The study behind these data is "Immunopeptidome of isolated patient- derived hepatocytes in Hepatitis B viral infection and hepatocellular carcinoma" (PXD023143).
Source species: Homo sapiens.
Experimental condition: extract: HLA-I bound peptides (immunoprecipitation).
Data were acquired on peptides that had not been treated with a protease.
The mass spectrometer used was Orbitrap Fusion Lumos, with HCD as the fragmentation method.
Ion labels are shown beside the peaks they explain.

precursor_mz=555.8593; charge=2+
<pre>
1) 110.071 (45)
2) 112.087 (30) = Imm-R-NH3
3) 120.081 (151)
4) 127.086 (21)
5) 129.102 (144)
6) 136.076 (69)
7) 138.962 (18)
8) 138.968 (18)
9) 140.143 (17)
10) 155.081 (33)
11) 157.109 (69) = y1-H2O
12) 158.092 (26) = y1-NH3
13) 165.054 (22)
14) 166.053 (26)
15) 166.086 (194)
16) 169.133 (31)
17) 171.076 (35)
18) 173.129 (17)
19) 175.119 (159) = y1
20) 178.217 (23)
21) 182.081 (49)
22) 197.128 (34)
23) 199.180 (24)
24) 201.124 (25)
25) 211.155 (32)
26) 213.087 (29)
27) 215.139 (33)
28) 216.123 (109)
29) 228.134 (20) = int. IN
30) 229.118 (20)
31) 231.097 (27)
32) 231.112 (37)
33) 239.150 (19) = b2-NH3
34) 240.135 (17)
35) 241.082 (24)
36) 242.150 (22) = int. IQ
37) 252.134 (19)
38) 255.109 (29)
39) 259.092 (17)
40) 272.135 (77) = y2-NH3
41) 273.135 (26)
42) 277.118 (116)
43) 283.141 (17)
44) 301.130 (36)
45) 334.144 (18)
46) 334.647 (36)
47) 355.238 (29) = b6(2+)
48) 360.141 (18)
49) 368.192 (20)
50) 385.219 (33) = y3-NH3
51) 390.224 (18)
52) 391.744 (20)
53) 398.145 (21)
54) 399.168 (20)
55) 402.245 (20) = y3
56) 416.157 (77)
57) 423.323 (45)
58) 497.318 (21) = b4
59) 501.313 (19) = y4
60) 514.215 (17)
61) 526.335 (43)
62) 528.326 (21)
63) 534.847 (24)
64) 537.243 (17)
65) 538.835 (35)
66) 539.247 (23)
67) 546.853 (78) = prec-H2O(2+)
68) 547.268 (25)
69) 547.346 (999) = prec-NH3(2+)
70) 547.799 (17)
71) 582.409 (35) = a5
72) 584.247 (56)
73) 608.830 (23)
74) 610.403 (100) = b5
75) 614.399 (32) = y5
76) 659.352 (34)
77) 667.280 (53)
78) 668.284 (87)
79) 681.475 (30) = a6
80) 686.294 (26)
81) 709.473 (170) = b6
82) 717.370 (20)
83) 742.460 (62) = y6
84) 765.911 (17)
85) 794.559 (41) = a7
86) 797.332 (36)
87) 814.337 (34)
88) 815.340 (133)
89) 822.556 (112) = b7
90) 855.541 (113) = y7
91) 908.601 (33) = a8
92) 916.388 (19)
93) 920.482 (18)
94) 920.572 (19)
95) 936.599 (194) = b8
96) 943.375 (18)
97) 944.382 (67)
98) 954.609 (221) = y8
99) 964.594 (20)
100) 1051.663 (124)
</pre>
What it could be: {"RVIQIVINR": "very strong, 99%"}
Mods: none
Calculated mass: 1109.7033 Da
Precursor mass error: +0.7 ppm
Protein: AP-2 complex subunit alpha-2 (AP2A2, O94973)
Location: 463-471
Protein's organism: Homo sapiens
Order not shown by the fragments: none